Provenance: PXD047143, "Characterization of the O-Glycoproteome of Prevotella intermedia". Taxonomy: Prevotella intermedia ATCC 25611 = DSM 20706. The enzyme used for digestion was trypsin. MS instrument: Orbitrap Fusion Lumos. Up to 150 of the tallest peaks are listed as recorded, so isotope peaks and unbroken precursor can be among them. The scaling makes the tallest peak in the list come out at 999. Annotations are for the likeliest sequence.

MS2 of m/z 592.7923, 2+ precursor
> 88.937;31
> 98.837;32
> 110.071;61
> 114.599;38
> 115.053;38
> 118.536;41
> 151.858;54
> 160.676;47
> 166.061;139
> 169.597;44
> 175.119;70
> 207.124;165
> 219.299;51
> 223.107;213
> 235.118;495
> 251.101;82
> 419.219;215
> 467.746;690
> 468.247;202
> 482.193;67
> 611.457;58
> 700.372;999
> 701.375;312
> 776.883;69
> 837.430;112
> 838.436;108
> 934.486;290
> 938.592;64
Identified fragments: 175.119 y1 | 700.372 y6 | 837.430 y7 | 419.219 y7^2 | 934.486 y8 | 467.746 y8^2 | 251.101 b2 | 223.107 a2 | 207.124 internal PH-28 | 235.118 internal PH | 110.071 immonium H | 468.247 y8^2 iso1 | 701.375 y6 iso1 | 838.436 y7 iso1
Ranked matches: {"SYPHPNEGKR": "90%"}
Backbone bonds with an ion: 4 of 9
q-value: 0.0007
Protein's organism: Prevotella intermedia
Precursor neutral mass: 1183.570 Da
Stretches of unproven order: S1-Y2, P5-K9